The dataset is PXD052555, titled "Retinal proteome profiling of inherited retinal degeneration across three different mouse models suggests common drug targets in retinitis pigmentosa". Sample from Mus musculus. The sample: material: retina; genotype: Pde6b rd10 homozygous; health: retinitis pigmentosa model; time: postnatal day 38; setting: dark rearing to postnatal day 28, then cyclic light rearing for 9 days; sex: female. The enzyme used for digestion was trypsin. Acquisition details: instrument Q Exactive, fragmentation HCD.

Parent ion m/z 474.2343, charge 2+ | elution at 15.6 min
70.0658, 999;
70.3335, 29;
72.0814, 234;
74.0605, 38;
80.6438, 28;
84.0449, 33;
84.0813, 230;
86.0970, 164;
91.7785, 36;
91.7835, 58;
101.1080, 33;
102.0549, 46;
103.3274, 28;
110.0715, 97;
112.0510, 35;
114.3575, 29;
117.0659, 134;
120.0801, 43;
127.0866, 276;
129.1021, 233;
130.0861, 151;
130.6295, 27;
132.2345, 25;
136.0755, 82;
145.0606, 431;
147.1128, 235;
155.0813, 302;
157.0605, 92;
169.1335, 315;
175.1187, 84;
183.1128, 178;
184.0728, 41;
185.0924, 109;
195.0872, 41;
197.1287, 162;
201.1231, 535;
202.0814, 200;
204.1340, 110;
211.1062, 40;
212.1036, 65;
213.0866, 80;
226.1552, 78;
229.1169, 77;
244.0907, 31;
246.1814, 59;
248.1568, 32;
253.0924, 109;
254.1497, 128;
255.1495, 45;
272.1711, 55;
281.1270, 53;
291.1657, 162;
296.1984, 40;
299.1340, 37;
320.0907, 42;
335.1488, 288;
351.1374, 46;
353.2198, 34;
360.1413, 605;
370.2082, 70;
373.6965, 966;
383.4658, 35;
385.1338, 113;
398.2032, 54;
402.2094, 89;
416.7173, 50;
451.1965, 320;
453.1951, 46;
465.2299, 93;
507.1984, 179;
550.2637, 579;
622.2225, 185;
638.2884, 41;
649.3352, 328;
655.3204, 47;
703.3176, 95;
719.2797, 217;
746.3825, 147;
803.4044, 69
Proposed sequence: SGGPVVC(cam)SGK
Confidence: very high
Modified residues: carbamidomethylation on C7
Precursor error: -0.2 ppm
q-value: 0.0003
Protein: Serine protease 1 (PRSS1, P00760)
Residues: 200-209
Taxon: Bos taurus
Precursor neutral mass: 946.454 Da
Peptide ends: one end was not made by the enzyme
Ions assigned: imm(P) at 70.0658, imm(V) at 72.0814, imm(K-NH3) at 84.0813, imm(K) at 101.1080, a2 at 117.0659, internal GP-CO at 127.0866, y1-H2O at 129.1021, y1-NH3 at 130.0861, b2 at 145.0606, y1 at 147.1128, internal GP at 155.0813, internal PV-CO at 169.1335, b3-H2O at 184.0728, internal PV at 197.1287, b3 at 202.0814, y2 at 204.1340, internal GGP at 212.1036, internal GPV at 254.1497, b4-H2O at 281.1270, y3 at 291.1657, internal PVV at 296.1984, b4 at 299.1340, internal GPVV at 353.2198, a5 at 370.2082, y7++ at 373.6965, b5 at 398.2032, y8++ at 402.2094, y4 at 451.1965, prec-H2O++ at 465.2299, y5 at 550.2637, y6 at 649.3352, y7 at 746.3825, y8 at 803.4044